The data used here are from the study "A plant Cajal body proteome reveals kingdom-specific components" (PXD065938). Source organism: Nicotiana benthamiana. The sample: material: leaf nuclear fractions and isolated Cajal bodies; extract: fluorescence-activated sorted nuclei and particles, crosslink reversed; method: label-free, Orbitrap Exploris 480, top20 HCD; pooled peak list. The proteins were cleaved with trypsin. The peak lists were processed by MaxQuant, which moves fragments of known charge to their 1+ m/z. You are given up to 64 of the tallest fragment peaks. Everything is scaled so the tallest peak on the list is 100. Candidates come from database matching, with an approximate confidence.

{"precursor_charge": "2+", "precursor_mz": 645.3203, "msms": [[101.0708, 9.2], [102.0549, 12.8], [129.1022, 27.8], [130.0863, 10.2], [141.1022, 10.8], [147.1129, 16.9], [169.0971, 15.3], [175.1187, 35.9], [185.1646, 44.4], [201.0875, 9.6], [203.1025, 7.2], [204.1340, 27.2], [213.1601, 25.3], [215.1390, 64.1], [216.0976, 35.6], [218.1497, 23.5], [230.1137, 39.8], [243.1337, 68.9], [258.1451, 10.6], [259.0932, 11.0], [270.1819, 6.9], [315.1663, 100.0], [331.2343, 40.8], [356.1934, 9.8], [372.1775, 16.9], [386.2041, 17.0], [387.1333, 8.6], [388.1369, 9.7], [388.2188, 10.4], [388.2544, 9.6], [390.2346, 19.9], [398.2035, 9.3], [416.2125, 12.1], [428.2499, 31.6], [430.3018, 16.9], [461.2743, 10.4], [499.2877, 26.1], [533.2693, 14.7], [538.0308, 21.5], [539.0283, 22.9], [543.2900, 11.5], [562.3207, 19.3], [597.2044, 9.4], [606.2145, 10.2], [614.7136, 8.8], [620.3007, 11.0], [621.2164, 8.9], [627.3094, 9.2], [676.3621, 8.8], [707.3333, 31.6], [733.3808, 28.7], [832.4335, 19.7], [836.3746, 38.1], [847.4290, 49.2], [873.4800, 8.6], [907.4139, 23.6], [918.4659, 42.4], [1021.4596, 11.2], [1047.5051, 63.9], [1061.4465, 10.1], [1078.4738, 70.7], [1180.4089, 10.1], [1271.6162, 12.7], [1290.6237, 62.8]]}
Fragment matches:
147.1129  y1 +K
204.1340  y2 +G
390.2346  y4 +SV
461.2743  y5 +A
562.3207  y6 +T
676.3621  y7 +N
733.3808  y8 +G
847.4290  y9 +N
918.4659  y10 +A
1047.5051  y11 +E
243.1337  b2 +LE
372.1775  b3 +E
129.1022  y1-H2O
130.0863  y1-NH3
215.1390  a2
258.1451  internal ASV
315.1663  internal ASVG
102.0549  E immonium
Suggested sequence: LEEANGNTASVGK (99%)
Modifications: none; Theoretical neutral mass: 1288.6259 Da; Share of listed intensity explained: 40%; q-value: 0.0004; Observed mass: 1288.626 Da